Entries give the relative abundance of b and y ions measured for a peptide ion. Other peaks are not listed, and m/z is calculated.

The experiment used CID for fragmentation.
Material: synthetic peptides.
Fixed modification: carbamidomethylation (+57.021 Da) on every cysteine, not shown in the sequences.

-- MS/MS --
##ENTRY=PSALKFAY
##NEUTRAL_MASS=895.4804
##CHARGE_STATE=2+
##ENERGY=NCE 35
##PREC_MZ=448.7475
Mass | I | assignment
799.435 | 82.0 | y7
715.414 | 47.0 | b7
712.403 | 100.0 | y6
644.377 | 14.0 | b6
641.366 | 35.0 | y5
528.282 | 28.0 | y4
497.308 | 16.0 | b5
400.187 | 17.0 | y3
369.213 | 23.0 | b4
358.211 | 49.0 | b7++
356.705 | 2.0 | y6++
322.692 | 3.0 | b6++
264.644 | 1.0 | y4++
256.129 | 19.0 | b3
253.118 | 15.0 | y2
185.092 | 35.0 | b2
182.081 | 41.0 | y1

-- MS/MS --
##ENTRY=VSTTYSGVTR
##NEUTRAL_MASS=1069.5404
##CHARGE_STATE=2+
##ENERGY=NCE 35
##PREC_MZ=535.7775
Mass | I | assignment
971.479 | 11.8 | y9
884.447 | 64.7 | y8
783.400 | 47.1 | y7
682.352 | 88.2 | y6
639.298 | 5.9 | b6
552.266 | 23.5 | b5
519.289 | 100.0 | y5
486.243 | 5.9 | y9++
442.727 | 52.9 | y8++
432.257 | 52.9 | y4
389.203 | 11.8 | b4
375.235 | 11.8 | y3
276.167 | 17.7 | y2
187.108 | 11.8 | b2

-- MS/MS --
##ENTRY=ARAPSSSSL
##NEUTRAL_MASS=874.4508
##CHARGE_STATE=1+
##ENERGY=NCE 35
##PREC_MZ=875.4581
Mass | I | assignment
804.421 | 4.2 | y8
744.363 | 41.7 | b8
657.331 | 16.7 | b7
648.320 | 58.3 | y7
577.283 | 100.0 | y6
570.299 | 8.3 | b6
483.267 | 8.3 | b5
393.198 | 8.3 | y4
299.183 | 20.8 | b3

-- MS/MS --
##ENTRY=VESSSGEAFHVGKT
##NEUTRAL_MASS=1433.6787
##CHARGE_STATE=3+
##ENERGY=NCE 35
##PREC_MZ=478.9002
Mass | I | assignment
658.318 | 5.0 | b13++
565.759 | 10.0 | b11++
560.275 | 100.0 | y11++
516.759 | 40.0 | y10++
473.243 | 5.0 | y9++
444.732 | 5.0 | y8++
403.182 | 5.0 | b4
380.211 | 10.0 | y7++
316.150 | 20.0 | b3

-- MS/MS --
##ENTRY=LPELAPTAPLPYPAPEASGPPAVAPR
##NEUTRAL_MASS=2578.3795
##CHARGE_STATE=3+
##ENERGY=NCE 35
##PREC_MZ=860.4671
Mass | I | assignment
1872.974 | 2.0 | b19
1431.788 | 33.0 | b14
1316.696 | 6.0 | y14
1263.698 | 74.0 | b12
1233.655 | 1.0 | y25++
1219.643 | 3.0 | y13
1185.129 | 1.0 | y24++
1148.606 | 26.0 | y12
1120.607 | 1.0 | y23++
1100.635 | 1.0 | b11
1064.065 | 3.0 | y22++
1051.553 | 3.0 | y11
1028.547 | 10.0 | y21++
1003.582 | 47.0 | b10
980.020 | 2.0 | y20++
929.497 | 4.0 | y19++
922.510 | 12.0 | y10
893.978 | 23.0 | y18++
890.498 | 3.0 | b9
851.473 | 26.0 | y9
845.452 | 6.0 | y17++
793.445 | 21.0 | b8
788.910 | 49.0 | y16++
764.441 | 35.0 | y8
740.383 | 3.0 | y15++
722.408 | 3.0 | b7
707.420 | 52.0 | y7
658.852 | 100.0 | y14++
610.367 | 5.0 | y6
574.807 | 80.0 | y12++
526.280 | 1.0 | y11++
524.308 | 10.0 | b5
513.314 | 3.0 | y5
453.271 | 2.0 | b4
442.277 | 3.0 | y4
382.724 | 2.0 | y8++
354.214 | 6.0 | y7++
343.209 | 10.0 | y3
340.187 | 2.0 | b3
272.172 | 7.0 | y2

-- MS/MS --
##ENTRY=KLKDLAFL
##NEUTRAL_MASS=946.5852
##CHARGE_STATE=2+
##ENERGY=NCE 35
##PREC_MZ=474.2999
Mass | I | assignment
819.497 | 27.7 | y7
816.498 | 27.7 | b7
706.413 | 15.7 | y6
669.429 | 54.2 | b6
598.392 | 16.9 | b5
578.318 | 2.4 | y5
485.308 | 6.0 | b4
463.292 | 7.2 | y4
410.252 | 2.4 | y7++
408.753 | 100.0 | b7++
370.281 | 6.0 | b3
350.207 | 4.8 | y3
299.700 | 4.8 | b5++
279.170 | 47.0 | y2
243.158 | 2.4 | b4++
242.186 | 7.2 | b2

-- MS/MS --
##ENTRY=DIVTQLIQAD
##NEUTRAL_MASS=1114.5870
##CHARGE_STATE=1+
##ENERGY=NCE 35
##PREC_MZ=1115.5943
Mass | I | assignment
982.557 | 100.0 | b9
911.520 | 21.0 | b8
887.483 | 1.0 | y8
788.415 | 4.0 | y7
783.461 | 45.0 | b7
687.367 | 1.0 | y6
670.377 | 21.0 | b6
559.309 | 1.0 | y5
557.293 | 2.0 | b5

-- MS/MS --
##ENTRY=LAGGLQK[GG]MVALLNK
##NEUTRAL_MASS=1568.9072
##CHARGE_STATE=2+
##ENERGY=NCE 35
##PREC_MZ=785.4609
Mass | I | assignment
1423.809 | 9.0 | b13
1385.793 | 6.0 | y12
1328.772 | 2.0 | y11
1309.766 | 35.0 | b12
1271.750 | 3.0 | y10
1196.682 | 47.0 | b11
1158.666 | 27.0 | y9
1083.598 | 32.0 | b10
1030.608 | 37.0 | y8
1012.561 | 45.0 | b9
913.492 | 20.0 | b8
788.470 | 5.0 | y7
728.919 | 61.0 | y13++
712.408 | 13.0 | b13++
693.400 | 100.0 | y12++
664.890 | 20.0 | y11++
657.429 | 38.0 | y6
655.387 | 11.0 | b12++
636.379 | 20.0 | y10++
598.845 | 11.0 | b11++
579.837 | 7.0 | y9++
558.361 | 69.0 | y5
542.303 | 3.0 | b10++
540.314 | 13.0 | b6
515.807 | 2.0 | y8++
506.784 | 1.0 | b9++
487.324 | 40.0 | y4
457.250 | 3.0 | b8++
412.255 | 9.0 | b5
394.739 | 1.0 | y7++
391.730 | 1.0 | b7++
374.240 | 35.0 | y3
299.171 | 6.0 | b4
261.156 | 18.0 | y2
242.150 | 1.0 | b3

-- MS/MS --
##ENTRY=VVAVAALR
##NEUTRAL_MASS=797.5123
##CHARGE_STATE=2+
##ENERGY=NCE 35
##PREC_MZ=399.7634
Mass | I | assignment
699.451 | 1.0 | y7
624.408 | 2.0 | b7
600.383 | 100.0 | y6
529.346 | 15.0 | y5
511.324 | 2.0 | b6
440.287 | 6.0 | b5
430.277 | 27.0 | y4
369.250 | 14.0 | b4
359.240 | 9.0 | y3
350.229 | 1.0 | y7++
300.695 | 2.0 | y6++
288.203 | 2.0 | y2
270.181 | 11.0 | b3
199.144 | 37.0 | b2
175.119 | 2.0 | y1

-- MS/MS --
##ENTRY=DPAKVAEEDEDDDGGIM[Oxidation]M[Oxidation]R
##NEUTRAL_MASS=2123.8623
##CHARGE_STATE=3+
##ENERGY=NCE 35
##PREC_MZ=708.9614
Mass | I | assignment
1543.552 | 3.0 | y13
1486.582 | 1.0 | b14
1429.560 | 3.0 | b13
1314.533 | 3.0 | b12
1199.506 | 6.0 | b11
1170.440 | 1.0 | y10
1084.479 | 10.0 | b10
1041.398 | 9.0 | y9
975.883 | 4.0 | b18++
956.899 | 7.0 | y17++
955.437 | 11.0 | b9
926.371 | 13.0 | y8
921.380 | 1.0 | y16++
902.365 | 17.0 | b17++
857.333 | 4.0 | y15++
840.410 | 16.0 | b8
828.847 | 73.0 | b16++
811.344 | 26.0 | y7
807.798 | 4.0 | y14++
772.280 | 43.0 | y13++
743.794 | 21.0 | b14++
715.284 | 1.0 | b13++
696.317 | 57.0 | y6
657.770 | 30.0 | b12++
643.237 | 13.0 | y11++
639.295 | 22.0 | y5
600.257 | 24.0 | b11++
585.724 | 6.0 | y10++
582.274 | 39.0 | y4
542.743 | 9.0 | b10++
521.202 | 7.0 | y9++
511.287 | 8.0 | b5
478.222 | 9.0 | b9++
469.190 | 100.0 | y3
463.689 | 5.0 | y8++
420.709 | 2.0 | b8++
412.219 | 7.0 | b4
406.175 | 10.0 | y7++
356.187 | 2.0 | b7++
348.662 | 11.0 | y6++
322.154 | 13.0 | y2
320.151 | 3.0 | y5++
291.641 | 2.0 | y4++
284.124 | 4.0 | b3

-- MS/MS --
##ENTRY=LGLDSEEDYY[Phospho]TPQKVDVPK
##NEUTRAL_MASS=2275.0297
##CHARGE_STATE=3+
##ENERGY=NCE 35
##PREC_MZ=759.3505
Mass | I | assignment
1591.620 | 2.0 | b13
1366.509 | 4.0 | b11
1265.461 | 3.0 | b10
1254.613 | 3.0 | y10
1081.980 | 58.0 | y18++
1065.469 | 33.0 | b18++
1053.469 | 28.0 | y17++
1022.431 | 3.0 | b9
1016.943 | 6.0 | b17++
1011.583 | 13.0 | y9
996.927 | 63.0 | y16++
967.409 | 26.0 | b16++
939.414 | 100.0 | y15++
910.536 | 19.0 | y8
895.898 | 26.0 | y14++
860.361 | 7.0 | b14++
859.368 | 9.0 | b8
831.377 | 54.0 | y13++
813.483 | 5.0 | y7
766.855 | 13.0 | y12++
744.341 | 39.0 | b7
709.342 | 29.0 | y11++
685.424 | 13.0 | y6
627.810 | 13.0 | y10++
615.298 | 12.0 | b6
557.329 | 8.0 | y5
506.295 | 9.0 | y9++
486.256 | 5.0 | b5
458.261 | 4.0 | y4
455.771 | 10.0 | y8++
407.245 | 2.0 | y7++
399.224 | 19.0 | b4
343.234 | 12.0 | y3
284.197 | 3.0 | b3
279.168 | 1.0 | y5++
244.166 | 13.0 | y2
229.634 | 3.0 | y4++

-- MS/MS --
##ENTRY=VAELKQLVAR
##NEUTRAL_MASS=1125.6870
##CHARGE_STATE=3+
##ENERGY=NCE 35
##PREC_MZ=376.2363
Mass | I | assignment
782.477 | 1.0 | b7
669.393 | 2.0 | b6
586.367 | 2.0 | y5
541.334 | 2.0 | b5
514.317 | 68.0 | y9++
478.798 | 100.0 | y8++
458.309 | 5.0 | y4
441.276 | 2.0 | b8++
414.277 | 13.0 | y7++
413.239 | 2.0 | b4
391.742 | 2.0 | b7++
357.735 | 7.0 | y6++
345.224 | 10.0 | y3
335.200 | 2.0 | b6++
300.155 | 3.0 | b3
293.687 | 2.0 | y5++
246.156 | 7.0 | y2
175.119 | 5.0 | y1
171.113 | 14.0 | b2

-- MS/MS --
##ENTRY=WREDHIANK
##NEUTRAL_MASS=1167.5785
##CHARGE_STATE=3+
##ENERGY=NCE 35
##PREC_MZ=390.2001
Mass | I | assignment
837.400 | 2.6 | b6
724.316 | 31.6 | b5
587.257 | 21.1 | b4
582.336 | 1.3 | y5
511.744 | 29.0 | b8++
491.757 | 7.9 | y8++
472.230 | 21.1 | b3
454.722 | 35.5 | b7++
445.277 | 67.1 | y4
419.204 | 43.4 | b6++
362.662 | 100.0 | b5++
349.185 | 90.8 | y6++
343.188 | 2.6 | b2
332.193 | 71.0 | y3
291.672 | 26.3 | y5++
261.156 | 6.6 | y2
236.619 | 1.3 | b3++
223.142 | 6.6 | y4++
147.113 | 10.5 | y1